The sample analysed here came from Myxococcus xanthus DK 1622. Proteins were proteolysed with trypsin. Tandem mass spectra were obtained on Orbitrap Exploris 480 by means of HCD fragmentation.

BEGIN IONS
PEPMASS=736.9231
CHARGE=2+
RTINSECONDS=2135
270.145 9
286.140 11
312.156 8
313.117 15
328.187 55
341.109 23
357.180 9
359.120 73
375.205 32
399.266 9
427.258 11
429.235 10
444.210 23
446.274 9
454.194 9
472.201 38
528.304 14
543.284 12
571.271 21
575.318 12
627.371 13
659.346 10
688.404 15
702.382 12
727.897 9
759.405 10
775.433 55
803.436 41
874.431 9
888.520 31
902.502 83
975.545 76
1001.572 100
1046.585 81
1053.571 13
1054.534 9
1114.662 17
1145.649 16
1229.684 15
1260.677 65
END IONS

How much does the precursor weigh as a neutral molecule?
Subtract 1.00728 from the m/z and multiply the result by 2: 1471.832 Da.

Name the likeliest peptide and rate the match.
  LVDVASLSLEALSR [99%]

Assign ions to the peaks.
286.140 DVA internal; 328.187 b3; 427.258 b4; 446.274 y4; 575.318 y5; 688.404 y6; 775.433 y7; 888.520 y8; 975.545 y9; 1046.585 y10; 1145.649 y11; 1260.677 y12

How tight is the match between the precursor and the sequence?
A theoretical m/z of 736.9196 puts the error at +4.8 ppm.

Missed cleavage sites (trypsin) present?
None were missed.